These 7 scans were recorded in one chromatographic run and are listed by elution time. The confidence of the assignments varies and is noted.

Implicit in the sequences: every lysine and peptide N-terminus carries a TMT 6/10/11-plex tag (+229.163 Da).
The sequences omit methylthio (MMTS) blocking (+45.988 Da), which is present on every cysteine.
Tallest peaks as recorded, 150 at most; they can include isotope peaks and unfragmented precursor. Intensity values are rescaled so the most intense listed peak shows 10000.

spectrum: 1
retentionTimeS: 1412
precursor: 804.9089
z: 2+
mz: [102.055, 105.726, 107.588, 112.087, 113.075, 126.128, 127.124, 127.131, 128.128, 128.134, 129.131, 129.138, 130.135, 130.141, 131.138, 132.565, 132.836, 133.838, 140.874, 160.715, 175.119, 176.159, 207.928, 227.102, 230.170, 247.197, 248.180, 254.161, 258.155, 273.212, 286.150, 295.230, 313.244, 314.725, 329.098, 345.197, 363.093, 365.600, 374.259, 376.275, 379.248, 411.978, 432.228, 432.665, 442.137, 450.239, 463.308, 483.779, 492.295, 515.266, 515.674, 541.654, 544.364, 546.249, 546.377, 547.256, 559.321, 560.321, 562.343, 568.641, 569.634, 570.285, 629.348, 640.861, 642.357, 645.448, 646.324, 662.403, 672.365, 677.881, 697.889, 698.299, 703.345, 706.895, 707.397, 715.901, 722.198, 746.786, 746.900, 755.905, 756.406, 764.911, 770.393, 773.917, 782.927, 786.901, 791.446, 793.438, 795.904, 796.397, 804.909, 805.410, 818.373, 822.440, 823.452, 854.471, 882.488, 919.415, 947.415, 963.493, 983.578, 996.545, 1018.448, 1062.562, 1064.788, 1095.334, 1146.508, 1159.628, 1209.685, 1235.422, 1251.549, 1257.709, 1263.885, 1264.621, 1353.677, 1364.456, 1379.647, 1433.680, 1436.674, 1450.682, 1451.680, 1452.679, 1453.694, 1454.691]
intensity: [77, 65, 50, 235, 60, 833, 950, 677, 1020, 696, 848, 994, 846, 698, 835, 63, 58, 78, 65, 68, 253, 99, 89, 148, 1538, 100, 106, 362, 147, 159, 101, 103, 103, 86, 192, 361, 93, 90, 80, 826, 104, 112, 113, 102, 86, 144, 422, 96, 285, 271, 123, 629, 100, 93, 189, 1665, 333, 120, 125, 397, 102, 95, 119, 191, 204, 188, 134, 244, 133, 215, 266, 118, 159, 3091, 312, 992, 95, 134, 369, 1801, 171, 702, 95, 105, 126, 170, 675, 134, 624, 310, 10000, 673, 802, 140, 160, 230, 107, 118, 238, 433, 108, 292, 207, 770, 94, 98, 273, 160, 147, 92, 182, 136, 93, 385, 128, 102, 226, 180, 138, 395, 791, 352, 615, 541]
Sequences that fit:
1. DSDVGDEAQSK (confidence 0.75)
Observed mass: 1607.803 Da
Marked peaks:
mz,ion
376.28,y1 +K
463.31,y2 +S
662.40,y4 +AQ
791.45,y5 +E
963.49,y7 +GD
1062.56,y8 +V
1264.62,y10 +SD
345.20,b1 +D
432.23,b2 +S
547.26,b3 +D
646.32,b4 +V
703.35,b5 +G
818.37,b6 +D
947.42,b7 +E
1018.45,b8 +A
1146.51,b9 +Q
919.42,a7
795.90,p-H2O^2
804.91,p^2
102.06,imm. E
230.17,tag ion
126.13,reporter
127.12,reporter
127.13,reporter
128.13,reporter
128.13,reporter
129.13,reporter
129.14,reporter
130.14,reporter
130.14,reporter
131.14,reporter
805.41,p^2 13C

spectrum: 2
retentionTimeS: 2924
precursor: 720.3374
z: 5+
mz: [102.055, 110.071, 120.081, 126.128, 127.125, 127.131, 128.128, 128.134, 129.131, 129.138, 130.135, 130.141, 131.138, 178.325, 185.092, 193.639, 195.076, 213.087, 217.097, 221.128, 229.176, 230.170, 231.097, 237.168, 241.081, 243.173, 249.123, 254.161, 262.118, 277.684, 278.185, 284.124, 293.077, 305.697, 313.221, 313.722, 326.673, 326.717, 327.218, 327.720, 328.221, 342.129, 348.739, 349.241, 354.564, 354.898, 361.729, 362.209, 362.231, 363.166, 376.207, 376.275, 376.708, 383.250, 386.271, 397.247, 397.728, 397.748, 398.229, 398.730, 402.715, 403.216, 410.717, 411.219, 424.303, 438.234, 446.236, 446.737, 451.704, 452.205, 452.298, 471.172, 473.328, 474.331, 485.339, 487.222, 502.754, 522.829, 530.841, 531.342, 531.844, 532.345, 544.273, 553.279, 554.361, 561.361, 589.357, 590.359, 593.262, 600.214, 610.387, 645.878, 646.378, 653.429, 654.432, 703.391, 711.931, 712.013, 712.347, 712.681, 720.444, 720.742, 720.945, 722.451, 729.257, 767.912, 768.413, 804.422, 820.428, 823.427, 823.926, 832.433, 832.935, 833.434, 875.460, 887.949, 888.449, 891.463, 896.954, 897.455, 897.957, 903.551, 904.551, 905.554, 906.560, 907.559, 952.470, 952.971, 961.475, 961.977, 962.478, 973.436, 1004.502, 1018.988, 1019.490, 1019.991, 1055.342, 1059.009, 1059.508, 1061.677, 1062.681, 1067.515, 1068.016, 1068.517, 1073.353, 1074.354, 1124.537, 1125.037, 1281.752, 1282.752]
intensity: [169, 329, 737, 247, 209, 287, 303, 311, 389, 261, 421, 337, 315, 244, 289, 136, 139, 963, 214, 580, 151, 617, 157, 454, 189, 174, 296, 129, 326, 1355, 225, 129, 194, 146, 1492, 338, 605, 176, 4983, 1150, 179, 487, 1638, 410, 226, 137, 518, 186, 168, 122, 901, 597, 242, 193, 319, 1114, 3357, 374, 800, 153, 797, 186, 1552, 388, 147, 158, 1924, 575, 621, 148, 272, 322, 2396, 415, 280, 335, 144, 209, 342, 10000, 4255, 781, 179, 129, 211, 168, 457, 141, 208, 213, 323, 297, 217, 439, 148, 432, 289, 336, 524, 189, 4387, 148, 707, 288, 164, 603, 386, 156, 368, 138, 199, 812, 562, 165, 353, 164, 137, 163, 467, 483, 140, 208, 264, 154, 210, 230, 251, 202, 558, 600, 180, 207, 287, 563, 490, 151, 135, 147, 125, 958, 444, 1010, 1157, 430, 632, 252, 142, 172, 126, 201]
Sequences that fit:
1. RVS(ph)VCAETFNPDEEEEDNDPRVVHPK with an M+2 precursor (confidence 0.95)
2. RVSVCAET(ph)FNPDEEEEDNDPRVVHPK with an M+2 precursor (confidence 0.05)
The peaks do not settle the modification site.
PTMs: phosphorylation on S3
Observed mass: 3596.651 Da (M+2 peak)
Marked peaks for the first candidate:
mz,ion
376.28,y1 +K
473.33,y2 +P
237.17,y2^2
610.39,y3 +H
305.70,y3^2
1061.68,y7
531.34,y7^2
354.56,y7^3
645.88,y9^2 +ND
703.39,y10^2 +D
767.91,y11^2 +E
832.43,y12^2 +E
896.95,y13^2 +E
961.48,y14^2 +E
1018.99,y15^2 +D
1067.52,y16^2 +P
712.01,y16^3
1124.54,y17^2 +N
386.27,b1 +R
193.64,b1^2
485.34,b2 +V
243.17,b2^2
326.67,b3^2 +S(ph)
376.21,b4^2 +V
522.83,y7-NH3^2
823.43,y12-H2O^2
823.93,y12-NH3^2
887.95,y13-H2O^2
952.47,y14-H2O^2
1059.01,y16-NH3^2
554.36,b3-H3PO4
277.68,b3-H3PO4^2
653.43,b4-H3PO4
327.22,b4-H3PO4^2
185.09,int(PD-CO)
213.09,int(PD)
221.13,int(TF-CO)
231.10,int(ET)
249.12,int(TF)
254.16,int(PR)
262.12,int(FN)
342.13,int(PDE)
363.17,int(TFN)
452.30,int(PRVV)
471.17,int(PDEE)
589.36,int(PRVVH)
600.21,int(PDEEE)
729.26,int(PDEEEE)
102.06,imm. E
110.07,imm. H
120.08,imm. F
230.17,tag ion
126.13,reporter
127.13,reporter
127.13,reporter
128.13,reporter
128.13,reporter
129.13,reporter
129.14,reporter
130.14,reporter
130.14,reporter
131.14,reporter
278.19,b3-H3PO4^2 13C
327.72,b4-H3PO4^2 13C
328.22,b4-H3PO4^2 13C2
354.90,y7^3 13C
376.71,b4^2 13C
474.33,y2 13C
531.84,y7^2 13C
532.35,y7^2 13C2
590.36,int(PRVVH) 13C
646.38,y9^2 13C
654.43,b4-H3PO4 13C
712.35,y16^3 13C
712.68,y16^3 13C2
768.41,y11^2 13C
832.94,y12^2 13C
833.43,y12^2 13C2
888.45,y13-H2O^2 13C
897.46,y13^2 13C
897.96,y13^2 13C2
952.97,y14-H2O^2 13C
961.98,y14^2 13C
962.48,y14^2 13C2
1019.49,y15^2 13C
1019.99,y15^2 13C2
1059.51,y16-NH3^2 13C
1062.68,y7 13C
1068.02,y16^2 13C
1068.52,y16^2 13C2
1125.04,y17^2 13C

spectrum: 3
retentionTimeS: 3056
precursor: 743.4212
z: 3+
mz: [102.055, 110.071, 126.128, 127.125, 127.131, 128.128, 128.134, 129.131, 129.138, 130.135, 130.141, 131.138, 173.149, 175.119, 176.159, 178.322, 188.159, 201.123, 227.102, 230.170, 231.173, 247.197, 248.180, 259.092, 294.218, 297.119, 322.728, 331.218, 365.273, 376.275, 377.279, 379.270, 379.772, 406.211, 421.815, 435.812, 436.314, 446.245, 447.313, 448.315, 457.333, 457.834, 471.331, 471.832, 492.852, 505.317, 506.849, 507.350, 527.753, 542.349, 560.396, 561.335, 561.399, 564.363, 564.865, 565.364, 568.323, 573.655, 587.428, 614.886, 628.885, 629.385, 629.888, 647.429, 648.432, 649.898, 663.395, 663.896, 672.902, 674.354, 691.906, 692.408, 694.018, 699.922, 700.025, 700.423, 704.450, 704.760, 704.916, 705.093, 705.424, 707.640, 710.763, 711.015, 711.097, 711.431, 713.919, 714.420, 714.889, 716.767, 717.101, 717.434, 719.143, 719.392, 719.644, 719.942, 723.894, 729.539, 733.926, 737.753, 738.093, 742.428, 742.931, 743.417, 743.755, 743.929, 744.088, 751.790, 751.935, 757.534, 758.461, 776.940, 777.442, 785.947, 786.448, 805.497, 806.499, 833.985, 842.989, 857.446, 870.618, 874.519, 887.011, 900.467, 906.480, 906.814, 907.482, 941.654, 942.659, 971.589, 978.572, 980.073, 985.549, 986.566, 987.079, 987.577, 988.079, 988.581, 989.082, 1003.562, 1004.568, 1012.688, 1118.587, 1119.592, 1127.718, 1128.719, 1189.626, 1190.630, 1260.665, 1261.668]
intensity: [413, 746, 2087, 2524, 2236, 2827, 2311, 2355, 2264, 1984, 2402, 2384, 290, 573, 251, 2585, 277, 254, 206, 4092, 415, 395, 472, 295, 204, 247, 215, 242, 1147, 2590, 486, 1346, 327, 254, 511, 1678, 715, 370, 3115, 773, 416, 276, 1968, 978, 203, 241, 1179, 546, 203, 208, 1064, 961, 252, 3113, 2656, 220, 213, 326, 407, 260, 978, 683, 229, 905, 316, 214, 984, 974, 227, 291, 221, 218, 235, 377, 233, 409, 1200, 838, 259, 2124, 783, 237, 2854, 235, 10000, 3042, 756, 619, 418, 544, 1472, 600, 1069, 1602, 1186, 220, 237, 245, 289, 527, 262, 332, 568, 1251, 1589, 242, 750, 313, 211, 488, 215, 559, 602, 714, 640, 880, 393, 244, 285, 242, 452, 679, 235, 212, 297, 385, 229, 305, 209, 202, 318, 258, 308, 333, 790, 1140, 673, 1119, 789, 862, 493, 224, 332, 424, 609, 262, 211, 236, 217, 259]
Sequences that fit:
1. KGILAADES(ph)TGSIAK (confidence 0.99)
PTMs: phosphorylation on S9
Precursor error: -0.7 ppm
Observed mass: 2227.242 Da
Marked peaks:
mz,ion
376.28,y1 +K
447.31,y2 +A
560.40,y3 +I
647.43,y4 +S
704.45,y5 +G
805.50,y6 +T
587.43,b1 +K
294.22,b1^2
322.73,b2^2 +G
757.53,b3 +I
379.27,b3^2
870.62,b4 +L
435.81,b4^2
941.65,b5 +A
471.33,b5^2
1012.69,b6 +A
506.85,b6^2
1127.72,b7 +D
564.36,b7^2
628.89,b8^2 +E
874.52,y7-H3PO4
1003.56,y8-H3PO4
1118.59,y9-H3PO4
1189.63,y10-H3PO4
1260.67,y11-H3PO4
663.40,b9-H3PO4^2
713.92,b10-H3PO4^2
785.95,b12-H3PO4^2
729.54,a3
710.76,p-H3PO4^3
737.75,p-NH3^3
743.42,p^3
201.12,int(SI)
102.06,imm. E
230.17,tag ion
126.13,reporter
127.13,reporter
127.13,reporter
128.13,reporter
128.13,reporter
129.13,reporter
129.14,reporter
130.14,reporter
130.14,reporter
131.14,reporter
231.17,tag ion 13C
377.28,y1 13C
379.77,b3^2 13C
436.31,b4^2 13C
448.32,y2 13C
471.83,b5^2 13C
507.35,b6^2 13C
561.40,y3 13C
564.87,b7^2 13C
565.36,b7^2 13C2
629.39,b8^2 13C
629.89,b8^2 13C2
648.43,y4 13C
663.90,b9-H3PO4^2 13C
714.42,b10-H3PO4^2 13C
738.09,p-NH3^3 13C
743.76,p^3 13C
744.09,p^3 13C2
786.45,b12-H3PO4^2 13C
806.50,y6 13C
942.66,b5 13C
1004.57,y8-H3PO4 13C
1119.59,y9-H3PO4 13C
1128.72,b7 13C
1190.63,y10-H3PO4 13C
1261.67,y11-H3PO4 13C

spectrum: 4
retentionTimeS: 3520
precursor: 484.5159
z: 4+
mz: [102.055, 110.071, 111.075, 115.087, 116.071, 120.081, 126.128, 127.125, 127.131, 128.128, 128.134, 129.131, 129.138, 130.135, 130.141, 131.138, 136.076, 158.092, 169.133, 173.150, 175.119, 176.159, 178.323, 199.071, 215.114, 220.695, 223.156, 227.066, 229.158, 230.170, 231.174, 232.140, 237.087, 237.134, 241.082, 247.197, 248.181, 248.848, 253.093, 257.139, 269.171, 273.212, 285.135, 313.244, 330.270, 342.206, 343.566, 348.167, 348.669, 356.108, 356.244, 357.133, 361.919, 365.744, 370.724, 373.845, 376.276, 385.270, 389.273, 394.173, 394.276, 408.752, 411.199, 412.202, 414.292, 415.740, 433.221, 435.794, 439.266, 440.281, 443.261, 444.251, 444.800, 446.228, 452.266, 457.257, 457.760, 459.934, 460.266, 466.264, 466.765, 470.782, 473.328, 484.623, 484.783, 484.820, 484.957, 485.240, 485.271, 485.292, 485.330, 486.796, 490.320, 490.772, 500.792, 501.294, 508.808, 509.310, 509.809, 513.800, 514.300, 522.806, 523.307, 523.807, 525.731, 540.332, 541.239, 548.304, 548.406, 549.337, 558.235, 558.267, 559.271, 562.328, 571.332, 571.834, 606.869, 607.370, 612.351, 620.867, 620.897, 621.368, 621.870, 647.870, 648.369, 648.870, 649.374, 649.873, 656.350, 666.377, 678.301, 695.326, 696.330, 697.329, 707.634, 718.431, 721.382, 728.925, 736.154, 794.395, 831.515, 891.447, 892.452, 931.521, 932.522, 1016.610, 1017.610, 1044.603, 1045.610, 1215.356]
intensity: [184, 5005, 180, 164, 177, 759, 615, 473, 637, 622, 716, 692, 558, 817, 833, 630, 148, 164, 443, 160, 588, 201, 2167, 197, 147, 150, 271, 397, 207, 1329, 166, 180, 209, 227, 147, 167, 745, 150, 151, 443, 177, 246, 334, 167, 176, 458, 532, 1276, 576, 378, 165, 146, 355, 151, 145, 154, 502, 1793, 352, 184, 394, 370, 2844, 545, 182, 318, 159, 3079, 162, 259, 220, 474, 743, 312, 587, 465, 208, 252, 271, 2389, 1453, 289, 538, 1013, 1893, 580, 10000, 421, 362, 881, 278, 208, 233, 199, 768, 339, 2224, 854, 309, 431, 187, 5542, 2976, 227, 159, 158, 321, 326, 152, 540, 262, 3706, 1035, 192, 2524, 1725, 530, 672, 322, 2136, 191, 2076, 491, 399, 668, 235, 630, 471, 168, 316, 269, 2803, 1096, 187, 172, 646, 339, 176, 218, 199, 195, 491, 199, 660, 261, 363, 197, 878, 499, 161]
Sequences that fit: unknown
Observed mass: 1934.034 Da

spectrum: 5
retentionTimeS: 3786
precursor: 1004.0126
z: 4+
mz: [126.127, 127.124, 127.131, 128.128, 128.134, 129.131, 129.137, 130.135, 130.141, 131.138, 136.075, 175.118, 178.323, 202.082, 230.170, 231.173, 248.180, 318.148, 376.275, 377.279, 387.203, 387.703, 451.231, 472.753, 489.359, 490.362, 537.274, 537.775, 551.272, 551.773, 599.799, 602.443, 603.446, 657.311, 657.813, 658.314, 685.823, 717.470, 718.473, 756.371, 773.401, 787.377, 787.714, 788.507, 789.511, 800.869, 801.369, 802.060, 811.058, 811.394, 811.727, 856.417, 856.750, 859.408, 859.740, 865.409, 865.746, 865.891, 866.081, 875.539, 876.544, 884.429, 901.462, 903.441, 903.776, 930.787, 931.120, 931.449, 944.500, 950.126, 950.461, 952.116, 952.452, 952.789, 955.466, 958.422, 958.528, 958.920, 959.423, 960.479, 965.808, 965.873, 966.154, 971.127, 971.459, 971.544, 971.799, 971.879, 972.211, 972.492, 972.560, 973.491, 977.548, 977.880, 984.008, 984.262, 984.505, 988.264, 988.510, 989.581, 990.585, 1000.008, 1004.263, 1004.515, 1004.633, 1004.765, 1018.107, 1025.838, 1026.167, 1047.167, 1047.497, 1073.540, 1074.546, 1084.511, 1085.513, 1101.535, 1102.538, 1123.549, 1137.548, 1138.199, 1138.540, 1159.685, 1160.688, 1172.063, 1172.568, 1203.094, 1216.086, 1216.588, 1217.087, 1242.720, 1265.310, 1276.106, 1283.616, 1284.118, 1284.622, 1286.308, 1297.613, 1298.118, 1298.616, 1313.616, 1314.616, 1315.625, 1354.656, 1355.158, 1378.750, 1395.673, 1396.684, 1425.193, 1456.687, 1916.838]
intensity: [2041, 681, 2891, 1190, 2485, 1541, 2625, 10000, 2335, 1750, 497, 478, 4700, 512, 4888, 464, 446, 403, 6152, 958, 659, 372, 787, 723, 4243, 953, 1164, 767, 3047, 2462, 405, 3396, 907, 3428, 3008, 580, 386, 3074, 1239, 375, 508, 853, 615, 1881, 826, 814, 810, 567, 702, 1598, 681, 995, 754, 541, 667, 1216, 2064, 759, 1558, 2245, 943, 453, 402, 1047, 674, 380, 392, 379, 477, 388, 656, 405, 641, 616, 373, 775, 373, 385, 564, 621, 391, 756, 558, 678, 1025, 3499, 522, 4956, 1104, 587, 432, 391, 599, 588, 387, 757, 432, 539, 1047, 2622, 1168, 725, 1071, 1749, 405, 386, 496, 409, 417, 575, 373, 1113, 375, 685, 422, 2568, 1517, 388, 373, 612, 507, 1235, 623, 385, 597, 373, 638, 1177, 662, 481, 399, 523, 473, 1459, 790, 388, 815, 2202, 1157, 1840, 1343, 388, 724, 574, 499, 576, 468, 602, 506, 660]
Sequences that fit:
1. Q(deam)REEQAEPDGTEEADKSAYLM(ox)GLNSADLLK (confidence 0.95)
PTMs: deamidation on Q1 and oxidation on M21
Precursor error: +0.5 ppm
Observed mass: 4012.021 Da
Marked peaks:
mz,ion
376.28,y1 +K
489.36,y2 +L
602.44,y3 +L
717.47,y4 +D
788.51,y5 +A
875.54,y6 +S
989.58,y7 +N
1159.69,y9 +GL
773.40,b4
387.20,b4^2
901.46,b5 +Q
451.23,b5^2
972.49,b6 +A
1101.54,b7 +E
551.27,b7^2
599.80,b8^2 +P
1313.62,b9 +D
657.31,b9^2
685.82,b10^2 +G
800.87,b12^2 +TE
958.42,b15^2 +EAD
787.38,b17^3 +KS
1216.09,b18^2 +A
811.06,b18^3
1297.61,b19^2 +Y
865.41,b19^3
952.12,b21^3 +LM(ox)
971.13,b22^3 +G
972.56,y7-NH3
1242.72,y10-CH4SO
756.37,b4-NH3
884.43,b5-NH3
955.47,b6-NH3
1084.51,b7-NH3
944.50,a6
1073.54,a7
202.08,int(NS)
318.15,int(LM(ox)G)
136.08,imm. Y
230.17,tag ion
126.13,reporter
127.12,reporter
127.13,reporter
128.13,reporter
128.13,reporter
129.13,reporter
129.14,reporter
130.14,reporter
130.14,reporter
131.14,reporter
231.17,tag ion 13C
377.28,y1 13C
387.70,b4^2 13C
490.36,y2 13C
551.77,b7^2 13C
603.45,y3 13C
657.81,b9^2 13C
658.31,b9^2 13C2
718.47,y4 13C
787.71,b17^3 13C
789.51,y5 13C
801.37,b12^2 13C
811.39,b18^3 13C
811.73,b18^3 13C2
865.75,b19^3 13C
866.08,b19^3 13C2
876.54,y6 13C
952.45,b21^3 13C
952.79,b21^3 13C2
958.92,b15^2 13C
959.42,b15^2 13C2
971.46,b22^3 13C
971.80,b22^3 13C2
973.49,b6 13C
990.59,y7 13C
1074.55,a7 13C
1085.51,b7-NH3 13C
1102.54,b7 13C
1160.69,y9 13C
1216.59,b18^2 13C
1217.09,b18^2 13C2
1298.12,b19^2 13C
1298.62,b19^2 13C2
1314.62,b9 13C
1315.63,b9 13C2

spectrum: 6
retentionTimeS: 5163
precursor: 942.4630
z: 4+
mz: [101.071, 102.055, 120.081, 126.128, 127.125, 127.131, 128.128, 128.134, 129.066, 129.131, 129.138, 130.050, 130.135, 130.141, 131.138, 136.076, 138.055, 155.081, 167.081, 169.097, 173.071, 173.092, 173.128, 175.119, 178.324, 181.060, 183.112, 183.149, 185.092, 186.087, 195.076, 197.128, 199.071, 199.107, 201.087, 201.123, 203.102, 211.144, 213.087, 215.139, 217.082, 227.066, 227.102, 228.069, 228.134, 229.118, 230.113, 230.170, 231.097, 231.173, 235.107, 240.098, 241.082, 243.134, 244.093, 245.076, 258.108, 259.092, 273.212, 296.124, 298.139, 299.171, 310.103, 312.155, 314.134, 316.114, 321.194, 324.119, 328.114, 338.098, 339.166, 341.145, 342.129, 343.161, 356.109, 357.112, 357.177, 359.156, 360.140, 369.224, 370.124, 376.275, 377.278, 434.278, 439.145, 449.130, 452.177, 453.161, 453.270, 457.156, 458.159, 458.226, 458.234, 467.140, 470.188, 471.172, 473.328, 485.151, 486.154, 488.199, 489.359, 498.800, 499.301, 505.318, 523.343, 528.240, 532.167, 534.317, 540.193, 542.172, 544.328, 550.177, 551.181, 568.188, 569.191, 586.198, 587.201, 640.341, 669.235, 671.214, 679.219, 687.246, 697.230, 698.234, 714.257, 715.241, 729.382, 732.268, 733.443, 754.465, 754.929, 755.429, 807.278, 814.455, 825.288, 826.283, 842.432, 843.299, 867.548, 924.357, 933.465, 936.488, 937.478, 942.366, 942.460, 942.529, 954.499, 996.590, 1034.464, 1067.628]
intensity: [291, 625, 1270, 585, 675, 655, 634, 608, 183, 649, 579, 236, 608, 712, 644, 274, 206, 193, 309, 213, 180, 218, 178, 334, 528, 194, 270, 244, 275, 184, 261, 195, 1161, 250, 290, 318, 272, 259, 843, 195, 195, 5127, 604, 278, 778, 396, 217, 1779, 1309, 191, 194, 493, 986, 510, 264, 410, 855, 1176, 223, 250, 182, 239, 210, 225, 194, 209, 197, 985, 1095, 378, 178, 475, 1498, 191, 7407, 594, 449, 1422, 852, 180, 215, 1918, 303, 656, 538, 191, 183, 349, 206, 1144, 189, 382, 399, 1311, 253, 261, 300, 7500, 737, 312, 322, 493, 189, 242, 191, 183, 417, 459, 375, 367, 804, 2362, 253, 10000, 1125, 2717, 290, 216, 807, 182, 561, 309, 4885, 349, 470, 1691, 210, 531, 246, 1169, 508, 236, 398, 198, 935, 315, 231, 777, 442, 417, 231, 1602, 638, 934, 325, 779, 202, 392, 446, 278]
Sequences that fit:
1. AATAPLLEAVDNLSAFASNPEFSSVPAQIS(ph)PEGR with an M+1 precursor (confidence 0.40)
2. AATAPLLEAVDNLSAFASN(deam)PEFSSVPAQIS(ph)PEGR (confidence 0.35)
3. AATAPLLEAVDN(deam)LSAFASNPEFSSVPAQIS(ph)PEGR (confidence 0.15)
The 1 Da shift has two readings: isotope or deamidation.
Observed mass: 3765.823 Da (M+1 peak)
Marked peaks for the first candidate:
mz,ion
175.12,y1 +R
458.23,y4 +PEG
1034.46,y9
544.33,b4
754.47,b6 +PL
867.55,b7 +L
996.59,b8 +E
1067.63,b9 +A
640.34,y6-H3PO4
936.49,y9-H3PO4
273.21,a1
101.07,imm. Q
102.06,imm. E
120.08,imm. F
230.17,tag ion
126.13,reporter
127.13,reporter
127.13,reporter
128.13,reporter
128.13,reporter
129.13,reporter
129.14,reporter
130.14,reporter
130.14,reporter
131.14,reporter
231.17,tag ion 13C

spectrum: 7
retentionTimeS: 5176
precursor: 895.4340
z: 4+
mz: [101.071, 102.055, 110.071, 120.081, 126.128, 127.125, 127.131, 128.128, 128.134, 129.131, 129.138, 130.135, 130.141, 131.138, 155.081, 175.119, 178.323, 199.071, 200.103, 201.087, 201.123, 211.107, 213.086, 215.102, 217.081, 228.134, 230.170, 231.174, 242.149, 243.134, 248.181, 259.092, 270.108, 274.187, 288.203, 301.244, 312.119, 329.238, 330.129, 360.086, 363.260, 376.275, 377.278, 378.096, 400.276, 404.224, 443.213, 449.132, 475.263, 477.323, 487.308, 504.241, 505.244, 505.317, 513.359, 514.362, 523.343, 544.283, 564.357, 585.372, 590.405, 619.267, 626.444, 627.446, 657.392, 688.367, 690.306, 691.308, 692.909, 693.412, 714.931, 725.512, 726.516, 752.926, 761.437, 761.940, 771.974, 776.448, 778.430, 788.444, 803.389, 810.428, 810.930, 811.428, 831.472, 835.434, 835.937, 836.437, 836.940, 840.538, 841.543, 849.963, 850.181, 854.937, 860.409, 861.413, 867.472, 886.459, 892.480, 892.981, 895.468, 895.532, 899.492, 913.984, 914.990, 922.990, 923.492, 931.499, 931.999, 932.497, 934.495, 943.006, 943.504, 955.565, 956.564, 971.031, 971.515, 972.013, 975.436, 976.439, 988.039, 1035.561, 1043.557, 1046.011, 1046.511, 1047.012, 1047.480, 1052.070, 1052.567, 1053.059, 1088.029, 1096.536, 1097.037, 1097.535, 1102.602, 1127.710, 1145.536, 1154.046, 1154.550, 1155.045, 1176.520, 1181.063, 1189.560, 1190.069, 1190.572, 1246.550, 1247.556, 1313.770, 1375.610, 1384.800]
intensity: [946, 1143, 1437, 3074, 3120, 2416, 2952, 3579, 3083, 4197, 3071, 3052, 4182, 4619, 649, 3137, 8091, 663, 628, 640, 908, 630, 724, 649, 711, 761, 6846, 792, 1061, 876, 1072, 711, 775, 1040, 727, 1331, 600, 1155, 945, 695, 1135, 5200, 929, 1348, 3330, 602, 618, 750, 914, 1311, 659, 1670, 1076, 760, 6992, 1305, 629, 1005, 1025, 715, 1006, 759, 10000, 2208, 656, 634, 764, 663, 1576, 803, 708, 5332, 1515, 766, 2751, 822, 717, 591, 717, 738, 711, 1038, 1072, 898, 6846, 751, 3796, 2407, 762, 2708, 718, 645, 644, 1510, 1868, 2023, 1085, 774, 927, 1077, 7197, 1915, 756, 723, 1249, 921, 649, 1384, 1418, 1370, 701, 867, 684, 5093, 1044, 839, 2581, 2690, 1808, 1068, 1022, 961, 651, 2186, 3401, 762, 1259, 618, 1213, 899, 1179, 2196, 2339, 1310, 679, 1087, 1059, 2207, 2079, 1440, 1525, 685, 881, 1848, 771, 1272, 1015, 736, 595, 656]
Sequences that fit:
1. VAILVDDM(ox)ADTCGTICHAADKLLS(ph)AGATR with an M+1 precursor (confidence 0.98)
PTMs: oxidation on M8 and phosphorylation on S24
Observed mass: 3577.707 Da (M+1 peak)
Marked peaks:
mz,ion
175.12,y1 +R
404.22,y4 +GAT
475.26,y5 +A
810.43,y13^2
329.24,b1 +V
400.28,b2 +A
513.36,b3 +I
626.44,b4 +L
725.51,b5 +V
840.54,b6 +D
955.57,b7 +D
1102.60,b8 +M(ox)
544.28,y6-H3PO4
1127.71,y9-H3PO4
564.36,y9-H3PO4^2
1313.77,y11-H3PO4
657.39,y11-H3PO4^2
1384.80,y12-H3PO4
692.91,y12-H3PO4^2
761.44,y13-H3PO4^2
835.94,y14-H3PO4^2
892.48,y15-H3PO4^2
943.01,y16-H3PO4^2
971.52,y17-H3PO4^2
1046.01,y18-H3PO4^2
1096.54,y19-H3PO4^2
1154.05,y20-H3PO4^2
1189.56,y21-H3PO4^2
301.24,a1
199.07,int(DT-H2O)
200.10,int(AGA)
215.10,int(VD)
217.08,int(DT)
330.13,int(VDD)
378.10,int(DDM(ox))
443.21,int(LVDD)
449.13,int(DDM(ox)A)
110.07,imm. H
230.17,tag ion
126.13,reporter
127.13,reporter
127.13,reporter
128.13,reporter
128.13,reporter
129.13,reporter
129.14,reporter
130.14,reporter
130.14,reporter
131.14,reporter
231.17,tag ion 13C
514.36,b3 13C
627.45,b4 13C
693.41,y12-H3PO4^2 13C
726.52,b5 13C
761.94,y13-H3PO4^2 13C
810.93,y13^2 13C
811.43,y13^2 13C2
836.44,y14-H3PO4^2 13C
836.94,y14-H3PO4^2 13C2
841.54,b6 13C
892.98,y15-H3PO4^2 13C
943.50,y16-H3PO4^2 13C
956.56,b7 13C
972.01,y17-H3PO4^2 13C
1046.51,y18-H3PO4^2 13C
1047.01,y18-H3PO4^2 13C2
1097.04,y19-H3PO4^2 13C
1097.54,y19-H3PO4^2 13C2
1154.55,y20-H3PO4^2 13C
1155.05,y20-H3PO4^2 13C2
1190.07,y21-H3PO4^2 13C
1190.57,y21-H3PO4^2 13C2

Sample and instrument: Sample organism: Mus musculus. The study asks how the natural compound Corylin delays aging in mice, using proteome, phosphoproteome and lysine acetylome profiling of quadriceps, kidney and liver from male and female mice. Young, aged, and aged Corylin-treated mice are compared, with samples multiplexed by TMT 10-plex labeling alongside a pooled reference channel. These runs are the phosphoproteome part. Experimental condition: strain: C57BL/6J; material: quadriceps muscle; extract: TiO2 phosphopeptide enrichment (acetyl-lysine flow-through); sex: female; mixed groups: young, aged, aged + Corylin, pooled reference. Protein cleavage by trypsin. The instrument was Orbitrap Fusion Lumos.